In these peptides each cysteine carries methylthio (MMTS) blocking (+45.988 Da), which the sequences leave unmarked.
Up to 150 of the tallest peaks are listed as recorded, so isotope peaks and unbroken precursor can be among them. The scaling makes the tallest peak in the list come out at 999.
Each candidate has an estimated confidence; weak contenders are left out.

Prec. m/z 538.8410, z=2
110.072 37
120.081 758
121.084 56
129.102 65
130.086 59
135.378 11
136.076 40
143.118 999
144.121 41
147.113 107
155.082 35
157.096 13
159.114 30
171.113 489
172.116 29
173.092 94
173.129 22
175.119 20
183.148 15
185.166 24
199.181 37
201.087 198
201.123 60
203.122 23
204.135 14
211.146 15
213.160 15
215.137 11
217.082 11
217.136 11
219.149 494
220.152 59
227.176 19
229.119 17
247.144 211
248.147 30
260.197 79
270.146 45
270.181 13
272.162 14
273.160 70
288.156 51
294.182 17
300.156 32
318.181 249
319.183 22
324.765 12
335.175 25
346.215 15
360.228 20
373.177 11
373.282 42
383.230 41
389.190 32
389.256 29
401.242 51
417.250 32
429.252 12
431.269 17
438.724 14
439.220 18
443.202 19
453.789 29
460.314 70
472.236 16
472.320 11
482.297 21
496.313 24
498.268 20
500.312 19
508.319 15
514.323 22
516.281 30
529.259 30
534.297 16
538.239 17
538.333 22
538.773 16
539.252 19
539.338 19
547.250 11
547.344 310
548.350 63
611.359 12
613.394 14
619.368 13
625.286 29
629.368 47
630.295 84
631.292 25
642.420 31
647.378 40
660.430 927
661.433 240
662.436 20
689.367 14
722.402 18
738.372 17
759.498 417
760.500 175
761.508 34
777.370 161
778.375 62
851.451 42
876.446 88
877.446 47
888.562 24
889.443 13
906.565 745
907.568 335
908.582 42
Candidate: AVFVLSSLLK
Estimated probability: 0.99
Alternative assignments: n/a
Chemical formula: C52H89N11O13
Monoisotopic mass: 1075.6641 Da
Precursor error: +3.1 ppm
Explained intensity: 79%
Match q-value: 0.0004
Order not shown by the fragments: A1-V2
What each peak is: Imm-F at 120.081, Imm-F M+1 at 121.084, y1-H2O at 129.102, y1-NH3 at 130.086, a2 at 143.118, a2 M+1 at 144.121, y1 at 147.113, b2 at 171.113, b2 M+1 at 172.116, LS-CO internal at 173.129, VL-CO internal at 185.166, LL-CO internal at 199.181, LS internal at 201.123, VL internal at 213.160, VF-CO internal at 219.149, VF-CO internal M+1 at 220.152, LL internal at 227.176, VF internal at 247.144, VF internal M+1 at 248.147, y2 at 260.197, LSS-H2O internal at 270.146, LSS internal at 288.156, b3 at 318.181, b3 M+1 at 319.183, VFV internal at 346.215, FVL internal at 360.228, y3 at 373.282, a4 at 389.256, LSSL internal at 401.242, b4 at 417.250, y8++ at 453.789, y4 at 460.314, y5 at 547.344, y5 M+1 at 548.350, y6-H2O at 642.420, y6 at 660.430, y6 M+1 at 661.433, y6 M+2 at 662.436, y7 at 759.498, y7 M+1 at 760.500, y7 M+2 at 761.508, y8-H2O at 888.562, y8 at 906.565, y8 M+1 at 907.568

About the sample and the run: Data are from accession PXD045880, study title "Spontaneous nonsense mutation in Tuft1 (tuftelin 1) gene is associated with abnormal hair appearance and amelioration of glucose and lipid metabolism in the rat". Origin (species): Rattus norvegicus. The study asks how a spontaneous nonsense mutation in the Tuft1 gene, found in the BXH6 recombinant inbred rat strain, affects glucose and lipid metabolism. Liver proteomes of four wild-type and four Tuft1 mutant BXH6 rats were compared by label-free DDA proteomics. Sample conditions: strain: BXH6 recombinant inbred; material: liver; genotype: Tuft1 nonsense mutant. Proteolytic enzyme: trypsin. MS/MS on Orbitrap Exploris 480, fragmentation by HCD.